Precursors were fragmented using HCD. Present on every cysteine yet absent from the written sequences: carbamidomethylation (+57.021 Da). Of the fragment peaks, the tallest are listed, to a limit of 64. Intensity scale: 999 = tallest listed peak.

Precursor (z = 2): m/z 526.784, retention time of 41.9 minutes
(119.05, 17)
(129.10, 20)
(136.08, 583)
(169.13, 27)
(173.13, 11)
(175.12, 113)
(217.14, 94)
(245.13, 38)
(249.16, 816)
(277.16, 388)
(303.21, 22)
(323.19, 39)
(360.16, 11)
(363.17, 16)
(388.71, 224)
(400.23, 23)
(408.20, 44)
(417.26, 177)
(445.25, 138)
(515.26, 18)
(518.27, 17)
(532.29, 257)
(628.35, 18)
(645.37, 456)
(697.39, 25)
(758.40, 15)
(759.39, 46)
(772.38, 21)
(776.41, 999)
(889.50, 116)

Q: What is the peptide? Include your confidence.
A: YLMLDNKR
Confidence in the match: firm, 99%

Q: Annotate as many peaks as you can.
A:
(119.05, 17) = unassigned
(129.10, 20) = unassigned
(136.08, 583) = imm(Y)
(169.13, 27) = unassigned
(173.13, 11) = unassigned
(175.12, 113) = y1
(217.14, 94) = int LM-CO
(245.13, 38) = int LM
(249.16, 816) = a2
(277.16, 388) = b2
(303.21, 22) = y2
(323.19, 39) = y5++
(360.16, 11) = int MLD
(363.17, 16) = unassigned
(388.71, 224) = y6++
(400.23, 23) = y3-NH3
(408.20, 44) = b3
(417.26, 177) = y3
(445.25, 138) = y7++
(515.26, 18) = y4-NH3
(518.27, 17) = precursor-NH3++
(532.29, 257) = y4
(628.35, 18) = y5-NH3
(645.37, 456) = y5
(697.39, 25) = unassigned
(758.40, 15) = y6-H2O
(759.39, 46) = y6-NH3
(772.38, 21) = unassigned
(776.41, 999) = y6
(889.50, 116) = y7

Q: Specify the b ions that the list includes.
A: b2 and b3.